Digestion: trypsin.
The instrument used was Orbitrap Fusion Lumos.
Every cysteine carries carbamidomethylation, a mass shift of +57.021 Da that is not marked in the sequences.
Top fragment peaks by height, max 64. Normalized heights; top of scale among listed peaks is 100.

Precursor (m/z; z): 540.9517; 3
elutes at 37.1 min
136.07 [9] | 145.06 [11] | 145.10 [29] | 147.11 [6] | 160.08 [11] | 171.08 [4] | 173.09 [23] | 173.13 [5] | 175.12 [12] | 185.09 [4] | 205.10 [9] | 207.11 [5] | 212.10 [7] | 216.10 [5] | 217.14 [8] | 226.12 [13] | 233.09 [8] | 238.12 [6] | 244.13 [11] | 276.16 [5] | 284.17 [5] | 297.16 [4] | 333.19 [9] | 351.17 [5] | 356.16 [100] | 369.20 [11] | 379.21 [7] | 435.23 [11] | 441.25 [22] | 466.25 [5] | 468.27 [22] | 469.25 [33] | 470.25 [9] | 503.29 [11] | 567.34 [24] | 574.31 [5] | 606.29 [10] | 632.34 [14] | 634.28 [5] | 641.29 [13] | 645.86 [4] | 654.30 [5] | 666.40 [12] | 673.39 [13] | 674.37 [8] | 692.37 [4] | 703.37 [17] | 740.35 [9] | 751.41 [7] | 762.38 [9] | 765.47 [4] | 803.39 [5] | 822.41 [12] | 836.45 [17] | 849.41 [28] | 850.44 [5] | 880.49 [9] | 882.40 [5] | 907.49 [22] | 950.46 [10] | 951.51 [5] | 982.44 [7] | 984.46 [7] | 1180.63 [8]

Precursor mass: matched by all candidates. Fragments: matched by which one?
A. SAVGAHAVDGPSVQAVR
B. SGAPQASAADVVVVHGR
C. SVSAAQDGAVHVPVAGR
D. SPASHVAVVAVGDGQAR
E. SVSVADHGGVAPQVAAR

B = SGAPQASAADVVVVHGR.

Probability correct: 99%
Interpreted peaks:
mz,ion
145.06,b2
175.12,y1
216.10,b3
284.17,y5 2+
369.20,y3
468.27,y4
469.25,y14 3+
567.34,y5
645.86,y13-H2O 2+
666.40,y6
703.37,y14 2+
765.47,y7
880.49,y8
1180.63,y12